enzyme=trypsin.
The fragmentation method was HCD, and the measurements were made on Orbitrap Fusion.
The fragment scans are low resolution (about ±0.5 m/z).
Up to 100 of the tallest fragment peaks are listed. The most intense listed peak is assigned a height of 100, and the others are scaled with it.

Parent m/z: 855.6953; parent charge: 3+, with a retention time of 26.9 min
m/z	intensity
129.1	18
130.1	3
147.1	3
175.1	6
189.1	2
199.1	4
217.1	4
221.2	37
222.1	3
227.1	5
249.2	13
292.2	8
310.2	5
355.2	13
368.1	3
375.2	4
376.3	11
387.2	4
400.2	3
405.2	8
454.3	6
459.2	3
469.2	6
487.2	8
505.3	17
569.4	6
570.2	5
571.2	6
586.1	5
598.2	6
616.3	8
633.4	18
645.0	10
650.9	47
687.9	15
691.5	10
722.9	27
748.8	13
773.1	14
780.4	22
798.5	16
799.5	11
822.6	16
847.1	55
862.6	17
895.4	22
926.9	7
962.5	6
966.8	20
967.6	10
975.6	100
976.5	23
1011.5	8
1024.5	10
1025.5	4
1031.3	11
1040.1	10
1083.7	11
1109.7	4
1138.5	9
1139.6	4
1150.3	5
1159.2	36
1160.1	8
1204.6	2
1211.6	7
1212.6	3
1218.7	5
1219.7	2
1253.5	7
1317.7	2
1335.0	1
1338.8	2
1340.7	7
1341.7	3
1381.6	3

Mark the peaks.
y1 at 175.1, a2 at 221.2, b2 at 249.2, y3 at 376.3, b3 at 400.2, a4 at 459.2, b4-H2O at 469.2, b4 at 487.2, y4 at 505.3, b5-H2O at 598.2, b5 or y5-NH3 at 616.3, y5 at 633.4, y16+++ at 650.9, b17+++ or y17-H2O+++ at 687.9, y11++ at 691.5, y18+++ at 722.9, y12++ at 748.8, y19+++ at 773.1, y6 at 780.4, y13++ at 798.5, y14++ at 862.6, y7 at 895.4, b16++ or y16-H2O++ at 966.8, y16++ at 975.6, y8 at 1024.5, y8 isotope at 1025.5, b17++ or y17-H2O++ at 1031.3, y17++ at 1040.1, y18++ at 1083.7, y9 at 1138.5, y9 isotope at 1139.6, y19++ at 1159.2, y10 at 1253.5, y11 at 1381.6

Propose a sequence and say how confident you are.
{"TFC[Trioxidation]SEPEKVDKDNEDFQESNR": "fairly high"}

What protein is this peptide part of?
Ceruloplasmin (Cp, Q61147), residues 237 to 257.

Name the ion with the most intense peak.
m/z: 975.6 | Ion: y16++ | Description: the last 16 residues (PEKVDKDNEDFQESNR), charge 2+

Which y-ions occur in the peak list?
y1, y3, y4, y5, y6, y7, y8, y9, y10, y11, y12, y13, y14, y16, y17, y18 and y19.

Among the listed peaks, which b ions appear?
b2, b3 and b4.